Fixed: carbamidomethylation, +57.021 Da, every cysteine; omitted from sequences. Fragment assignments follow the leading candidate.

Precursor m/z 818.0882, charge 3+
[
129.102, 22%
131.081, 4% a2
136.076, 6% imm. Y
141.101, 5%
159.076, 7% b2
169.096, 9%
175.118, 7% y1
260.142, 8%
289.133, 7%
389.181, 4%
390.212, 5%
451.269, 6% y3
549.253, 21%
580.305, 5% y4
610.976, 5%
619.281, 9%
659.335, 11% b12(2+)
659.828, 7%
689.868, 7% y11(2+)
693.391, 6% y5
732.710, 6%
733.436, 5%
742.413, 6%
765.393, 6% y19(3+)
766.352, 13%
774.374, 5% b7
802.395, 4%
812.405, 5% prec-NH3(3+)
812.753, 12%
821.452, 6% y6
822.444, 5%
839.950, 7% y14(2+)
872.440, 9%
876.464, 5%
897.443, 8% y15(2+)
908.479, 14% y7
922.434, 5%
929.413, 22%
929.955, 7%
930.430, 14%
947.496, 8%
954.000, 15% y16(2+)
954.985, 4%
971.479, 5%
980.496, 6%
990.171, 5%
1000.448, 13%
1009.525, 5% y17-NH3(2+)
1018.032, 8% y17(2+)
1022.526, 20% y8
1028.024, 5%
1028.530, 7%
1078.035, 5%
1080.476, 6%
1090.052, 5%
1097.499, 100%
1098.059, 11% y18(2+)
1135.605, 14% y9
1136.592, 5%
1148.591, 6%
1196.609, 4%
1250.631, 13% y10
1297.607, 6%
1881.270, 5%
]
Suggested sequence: SAVCKLDSVNKDLNSQLEYLR (firm, 99%)
PTMs: only the fixed ones; Error: -0.0 ppm; Matched intensity: 32%; Cleavages seen: 16 of 20; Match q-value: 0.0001; Source protein: Structural maintenance of chromosomes flexible hinge domain-containing protein 1 (SMCHD1, A6NHR9); Location: 1914-1934; Protein's organism: Homo sapiens; Measured neutral mass: 2451.243 Da; Residues whose order the peaks leave open: S1-A2, S8-N10, Y19-L20

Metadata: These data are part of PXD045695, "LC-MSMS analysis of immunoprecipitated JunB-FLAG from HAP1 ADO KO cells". Species sampled: Homo sapiens. Sample conditions: strain: HAP1; material: cells; genotype: ADO knockout, transfected with JUNB-FLAG plasmid; health: chronic myelogenous leukemia derived cell line; treatment: non-targeting control siRNA; dose: 25 nM siRNA; medium: IMDM; extract: JUNB-FLAG immunoprecipitation (Flag-Trap), Arg-C digest. Fragmentation by HCD; spectra measured on Orbitrap Eclipse.